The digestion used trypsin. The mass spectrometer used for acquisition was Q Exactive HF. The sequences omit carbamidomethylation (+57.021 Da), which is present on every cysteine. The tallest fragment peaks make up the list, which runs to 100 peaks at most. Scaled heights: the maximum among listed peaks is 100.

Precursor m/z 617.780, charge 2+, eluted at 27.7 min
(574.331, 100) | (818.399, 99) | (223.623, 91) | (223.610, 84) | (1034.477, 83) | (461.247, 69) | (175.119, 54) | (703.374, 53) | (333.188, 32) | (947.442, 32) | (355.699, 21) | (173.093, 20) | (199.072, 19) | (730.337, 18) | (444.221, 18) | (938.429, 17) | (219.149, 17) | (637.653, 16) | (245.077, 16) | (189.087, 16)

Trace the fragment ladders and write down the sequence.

The precursor ion at m/z 617.780 carries charge 2+, so its neutral mass is 1233.545 Da.

Beginning at water plus a proton (19.018), read the y ions from the C-terminus:
y1 175.119: +156.101 = R
y3 333.188: +158.069 = a gap that fits A + S, or G + T (order open)
y4 461.247: +128.059 = Q
y5 574.331: +113.084 = L/I
y6 703.374: +129.043 = E
y7 818.399: +115.025 = D
y8 947.442: +129.043 = E
y9 1034.477: +87.035 = S
Taking the last y ion from MH+ leaves 200.08 = a gap that fits A + E (order open)

From these steps alone: <gap 200.08>SEDELQ<gap 158.069>R. I and L are not distinguished.

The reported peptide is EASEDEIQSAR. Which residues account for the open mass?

EA weighs 200.080, for the gap of 200.08.
SA weighs 158.069, for the gap of 158.069.
Calculated mass 1233.547 Da; observed 1233.545 Da.

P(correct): 0.99
Peaks accounted for: 173.093 a2; 175.119 y1; 245.077 int. ED; 333.188 y3; 444.221 y4-NH3; 461.247 y4; 574.331 y5; 703.374 y6; 818.399 y7; 947.442 y8; 1034.477 y9